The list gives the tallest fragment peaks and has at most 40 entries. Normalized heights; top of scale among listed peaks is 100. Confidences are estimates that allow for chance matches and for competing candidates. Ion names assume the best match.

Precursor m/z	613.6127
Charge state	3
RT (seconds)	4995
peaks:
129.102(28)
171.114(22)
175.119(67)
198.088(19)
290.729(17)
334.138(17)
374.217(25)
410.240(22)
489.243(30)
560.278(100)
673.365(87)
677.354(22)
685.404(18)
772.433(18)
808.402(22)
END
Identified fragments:
175.119 y(1)
374.217 y(3)
489.243 y(4)
560.278 y(5)
673.365 y(6)
772.433 y(7)
334.138 ADF internal
Leading candidate: METEGADFADVLADAQR
Confidence: 0.90
Alternative assignments: none found
Chemical formula: C76H119N21O30S
Theoretical neutral mass: 1837.8152 Da
Precursor error: +0.6 ppm
Intensity explained: 67%
Cleavages seen: 6 of 16
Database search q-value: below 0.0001
Observed mass: 1837.816 Da

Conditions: Species of origin: Microbacterium sp. The sample: strain: HG3. Enzymatic digestion was performed using trypsin. Spectra were acquired on Q Exactive HF.